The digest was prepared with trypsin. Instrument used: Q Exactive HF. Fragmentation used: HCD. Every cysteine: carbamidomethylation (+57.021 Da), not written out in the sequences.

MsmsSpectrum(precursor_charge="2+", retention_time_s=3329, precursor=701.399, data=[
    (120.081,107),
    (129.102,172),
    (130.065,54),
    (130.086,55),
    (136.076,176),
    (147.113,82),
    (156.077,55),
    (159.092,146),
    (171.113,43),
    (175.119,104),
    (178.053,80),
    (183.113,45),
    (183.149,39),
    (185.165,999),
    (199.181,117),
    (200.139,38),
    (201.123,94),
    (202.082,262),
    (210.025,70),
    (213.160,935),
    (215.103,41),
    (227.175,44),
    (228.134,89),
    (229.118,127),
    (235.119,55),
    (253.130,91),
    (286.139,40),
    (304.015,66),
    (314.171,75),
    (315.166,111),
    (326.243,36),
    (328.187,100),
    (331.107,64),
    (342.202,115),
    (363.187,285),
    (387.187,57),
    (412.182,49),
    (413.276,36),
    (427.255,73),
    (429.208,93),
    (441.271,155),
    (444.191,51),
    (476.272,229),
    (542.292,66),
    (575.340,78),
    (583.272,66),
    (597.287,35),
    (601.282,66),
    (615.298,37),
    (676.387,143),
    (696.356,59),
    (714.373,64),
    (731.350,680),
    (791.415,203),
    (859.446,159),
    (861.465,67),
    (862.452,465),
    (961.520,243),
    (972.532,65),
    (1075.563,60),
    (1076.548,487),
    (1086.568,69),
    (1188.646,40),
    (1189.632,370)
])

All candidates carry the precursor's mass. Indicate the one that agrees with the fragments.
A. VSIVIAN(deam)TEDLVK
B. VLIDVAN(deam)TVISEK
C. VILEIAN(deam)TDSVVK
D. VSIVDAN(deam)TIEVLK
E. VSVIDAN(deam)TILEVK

B. Matched fragment ions of the b and y series: 1 for A, 13 for B, 5 for C, 1 for D and 1 for E.

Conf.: 0.99
Interpreted peaks:
a2	185.165
b2	213.160
y10	1076.548
y8	862.452
y11	1189.632
y3	363.187
y9	961.520
y4	476.272
y7	791.415
y1-H2O	129.102
b4	441.271
y6	676.387
int ID	229.118
int LI-CO	199.181
int LID	342.202
int IDV	328.187
int TV	201.123
y1	147.113
y5	575.340
int VAN(deam)T	387.187
y1-NH3	130.086
int TV-H2O	183.113
int LI	227.175
int VA	171.113
int DV	215.103
int DVA	286.139
a4	413.276
b3	326.243